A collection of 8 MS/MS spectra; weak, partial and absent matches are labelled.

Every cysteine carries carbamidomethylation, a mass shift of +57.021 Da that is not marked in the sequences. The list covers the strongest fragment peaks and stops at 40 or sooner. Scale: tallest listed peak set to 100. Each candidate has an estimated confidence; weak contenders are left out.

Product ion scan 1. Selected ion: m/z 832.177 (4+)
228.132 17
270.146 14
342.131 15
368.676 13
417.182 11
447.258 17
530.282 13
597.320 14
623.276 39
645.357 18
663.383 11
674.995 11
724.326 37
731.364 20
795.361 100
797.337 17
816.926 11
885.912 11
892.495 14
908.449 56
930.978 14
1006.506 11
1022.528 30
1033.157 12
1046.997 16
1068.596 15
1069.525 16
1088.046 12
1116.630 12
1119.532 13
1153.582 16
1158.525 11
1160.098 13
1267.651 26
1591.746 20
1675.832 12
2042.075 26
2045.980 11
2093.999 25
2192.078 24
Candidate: AMETVLSSHIHDLDKDTAGAVILLATSEMTR
Confidence: 60%
Runners-up: none found
Measured neutral mass: 3324.679 Da
Explained peaks: 228.132 (int(GAV)), 623.276 (y5), 724.326 (y6), 731.364 (b21³⁺), 795.361 (y7), 908.449 (y8), 1046.997 (b20²⁺), 1069.525 (b10), 2192.078 (b21)

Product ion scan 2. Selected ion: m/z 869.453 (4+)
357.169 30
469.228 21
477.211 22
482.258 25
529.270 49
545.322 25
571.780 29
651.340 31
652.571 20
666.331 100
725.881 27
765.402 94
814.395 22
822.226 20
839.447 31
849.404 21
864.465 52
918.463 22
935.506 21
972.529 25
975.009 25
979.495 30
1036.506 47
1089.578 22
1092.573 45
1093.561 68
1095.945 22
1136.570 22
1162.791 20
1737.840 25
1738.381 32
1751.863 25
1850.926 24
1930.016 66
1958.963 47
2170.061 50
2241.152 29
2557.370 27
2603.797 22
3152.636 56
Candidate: YGTPEELKELVDTAHSMGIVVLLDVVHSHASK
Confidence: 90%
Runners-up: none found
Bond coverage: 8 of 31; Measured neutral mass: 3473.783 Da
Explained peaks: 469.228 (int(PEEL)), 529.270 (y5), 571.780 (b10-H2O²⁺), 666.331 (y6), 765.402 (y7), 864.465 (y8), 918.463 (b8), 979.495 (y9), 1036.506 (b19²⁺), 1092.573 (y10), 2557.370 (y24), 3152.636 (b29-H2O)

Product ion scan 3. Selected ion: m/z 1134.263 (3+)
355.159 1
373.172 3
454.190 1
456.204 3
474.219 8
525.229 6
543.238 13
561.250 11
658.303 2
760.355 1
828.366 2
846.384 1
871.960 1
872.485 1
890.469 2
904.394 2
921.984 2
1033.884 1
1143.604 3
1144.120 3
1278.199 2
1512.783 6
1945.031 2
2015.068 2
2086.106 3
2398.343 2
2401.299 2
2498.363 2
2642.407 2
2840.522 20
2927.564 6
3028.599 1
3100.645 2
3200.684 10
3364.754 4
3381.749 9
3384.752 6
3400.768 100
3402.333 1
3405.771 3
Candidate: AETATSPTSGVISLAATTTKPPGSGQVAAAMIGSAAK
Confidence: 90%
Runners-up: none found
Bond coverage: 15 of 36; Measured neutral mass: 3399.767 Da
Explained peaks: 355.159 (b4-H2O), 373.172 (b4), 456.204 (b5-H2O), 474.219 (b5), 543.238 (b6-H2O), 561.250 (b6), 658.303 (b7), 828.366 (b9-H2O), 846.384 (b9), 890.469 (y10), 921.984 (y20²⁺), 1033.884 (y34³⁺), 1143.604 (y25²⁺), 1278.199 (y28²⁺), 1512.783 (y17), 2015.068 (y22), 2086.106 (y23), 2498.363 (y27), 2642.407 (y29), 2840.522 (y31), 2927.564 (y32), 3028.599 (y33), 3200.684 (y35), 3400.768 (p)

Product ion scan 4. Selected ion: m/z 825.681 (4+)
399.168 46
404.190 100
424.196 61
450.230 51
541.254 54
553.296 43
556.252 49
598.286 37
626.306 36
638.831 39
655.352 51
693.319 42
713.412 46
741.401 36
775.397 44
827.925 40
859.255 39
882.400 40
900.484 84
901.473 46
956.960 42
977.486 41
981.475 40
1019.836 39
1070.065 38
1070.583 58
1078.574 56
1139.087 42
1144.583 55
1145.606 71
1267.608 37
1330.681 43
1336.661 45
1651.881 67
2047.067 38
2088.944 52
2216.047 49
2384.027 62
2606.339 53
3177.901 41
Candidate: LLQGPWDTITQQEHPILGQPFFVLHPCK
Confidence: 60%
Runners-up: none found
Measured neutral mass: 3298.695 Da
Explained peaks: 399.168 (int(PWD)), 404.190 (y3), 541.254 (y4), 900.484 (y7), 1070.065 (b19-NH3²⁺), 1078.574 (b19²⁺), 1144.583 (y9), 2047.067 (y17)

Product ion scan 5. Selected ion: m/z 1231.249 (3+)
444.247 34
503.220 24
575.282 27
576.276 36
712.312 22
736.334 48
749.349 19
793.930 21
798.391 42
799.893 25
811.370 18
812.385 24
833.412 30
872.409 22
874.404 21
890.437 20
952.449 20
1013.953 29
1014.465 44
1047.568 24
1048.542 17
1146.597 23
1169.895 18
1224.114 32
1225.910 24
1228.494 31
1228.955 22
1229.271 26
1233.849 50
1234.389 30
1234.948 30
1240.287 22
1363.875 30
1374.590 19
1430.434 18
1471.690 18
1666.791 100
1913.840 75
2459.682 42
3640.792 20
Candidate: SLPYNQPGTCYTLVALPTEDPTAVACTFSCVMK
Confidence: 60%
Runners-up: none found
Measured neutral mass: 3690.725 Da
Explained peaks: 575.282 (b5), 736.334 (y13²⁺), 872.409 (y7), 1013.953 (y18²⁺), 1471.690 (y13), 1913.840 (y17)

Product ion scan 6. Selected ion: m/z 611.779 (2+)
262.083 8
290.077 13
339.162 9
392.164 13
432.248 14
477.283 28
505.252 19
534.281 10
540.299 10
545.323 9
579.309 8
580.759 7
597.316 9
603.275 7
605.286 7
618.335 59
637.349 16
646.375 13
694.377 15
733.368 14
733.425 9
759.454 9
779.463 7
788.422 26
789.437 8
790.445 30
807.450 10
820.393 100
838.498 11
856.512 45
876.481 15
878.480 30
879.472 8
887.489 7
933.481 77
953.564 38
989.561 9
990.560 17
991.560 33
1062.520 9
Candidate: CEISDILCGR
Confidence: 99%
Runners-up: none found
Bond coverage: 7 of 9; Measured neutral mass: 1221.543 Da
Explained peaks: 262.083 (a2), 290.077 (b2), 392.164 (y3), 505.252 (y4), 603.275 (p-NH3²⁺), 618.335 (y5), 733.368 (y6), 820.393 (y7), 933.481 (y8), 1062.520 (y9)

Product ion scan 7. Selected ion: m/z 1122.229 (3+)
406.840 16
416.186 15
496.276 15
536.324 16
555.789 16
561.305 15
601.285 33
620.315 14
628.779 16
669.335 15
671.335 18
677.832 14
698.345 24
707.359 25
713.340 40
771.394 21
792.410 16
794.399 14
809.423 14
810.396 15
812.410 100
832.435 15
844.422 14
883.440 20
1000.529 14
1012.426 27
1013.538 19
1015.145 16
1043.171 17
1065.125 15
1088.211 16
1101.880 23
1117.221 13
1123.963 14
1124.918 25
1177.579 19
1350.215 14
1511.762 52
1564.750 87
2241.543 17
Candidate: SSQPEALVSLTNNAVAFAPLQTLTDEEIM(+15.99)MK
Confidence: 30%
Runners-up: SSQPEALVSLTNNAVAFAPLQTLTDEEIMM(+15.99)K (confidence 30%)
Measured neutral mass: 3363.665 Da
Explained peaks, assuming the first: 713.340 (b7), 794.399 (b8-H2O), 812.410 (b8), 1012.426 (y8), 1511.762 (b15), 1564.750 (y13)

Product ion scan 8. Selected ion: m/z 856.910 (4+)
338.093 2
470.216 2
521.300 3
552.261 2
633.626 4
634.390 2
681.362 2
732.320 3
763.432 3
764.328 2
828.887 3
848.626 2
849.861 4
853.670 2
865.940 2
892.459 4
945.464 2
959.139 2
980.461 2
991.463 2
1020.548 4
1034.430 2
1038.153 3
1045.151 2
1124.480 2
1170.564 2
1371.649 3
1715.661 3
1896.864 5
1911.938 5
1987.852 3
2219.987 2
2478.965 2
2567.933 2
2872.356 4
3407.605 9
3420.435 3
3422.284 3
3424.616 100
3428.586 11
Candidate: LAETHQQECCQKFEQLSESAKEELINFK
Confidence: 60%
Runners-up: none found
Measured neutral mass: 3423.611 Da
Explained peaks: 521.300 (y4), 634.390 (y5), 763.432 (y6), 1020.548 (y17²⁺), 1911.938 (y16), 3424.616 (p)

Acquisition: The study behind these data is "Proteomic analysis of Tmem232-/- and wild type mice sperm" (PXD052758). Sample organism: Mus musculus. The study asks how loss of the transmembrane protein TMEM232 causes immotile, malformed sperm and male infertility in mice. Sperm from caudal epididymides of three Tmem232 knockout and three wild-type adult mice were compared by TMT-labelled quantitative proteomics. Cleavage enzyme: trypsin. Acquired on timsTOF Pro. Note that fragments of known charge are reported as if singly charged.